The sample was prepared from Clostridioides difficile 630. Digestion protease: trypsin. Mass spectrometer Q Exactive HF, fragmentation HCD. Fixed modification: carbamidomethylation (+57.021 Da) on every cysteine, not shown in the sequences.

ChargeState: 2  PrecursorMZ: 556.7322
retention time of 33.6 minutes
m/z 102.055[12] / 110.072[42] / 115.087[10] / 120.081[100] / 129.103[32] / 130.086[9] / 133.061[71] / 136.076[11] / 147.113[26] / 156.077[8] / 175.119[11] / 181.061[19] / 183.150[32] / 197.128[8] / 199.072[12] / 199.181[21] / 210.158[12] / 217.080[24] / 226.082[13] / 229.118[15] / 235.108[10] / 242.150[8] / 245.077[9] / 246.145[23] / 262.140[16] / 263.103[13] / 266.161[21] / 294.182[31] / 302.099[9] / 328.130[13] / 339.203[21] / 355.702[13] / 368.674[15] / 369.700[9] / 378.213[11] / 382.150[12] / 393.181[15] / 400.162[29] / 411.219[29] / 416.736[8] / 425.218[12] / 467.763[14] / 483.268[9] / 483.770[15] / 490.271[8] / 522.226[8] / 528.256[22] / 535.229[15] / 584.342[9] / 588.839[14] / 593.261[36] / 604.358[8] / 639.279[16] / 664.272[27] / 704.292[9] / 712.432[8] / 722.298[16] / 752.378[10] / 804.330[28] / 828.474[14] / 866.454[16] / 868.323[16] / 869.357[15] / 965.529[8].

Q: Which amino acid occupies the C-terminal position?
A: K, lysine.

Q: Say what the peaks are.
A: 102.055 a1, 120.081 immonium F, 129.103 y1-18, 130.086 y1-17, 147.113 y1, 226.082 b2-18, 262.140 y2, 393.181 y3, 522.226 y4, 593.261 y5, 704.292 y6-18, 722.298 y6

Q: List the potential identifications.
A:
* ENFEAEMDK, probability 99%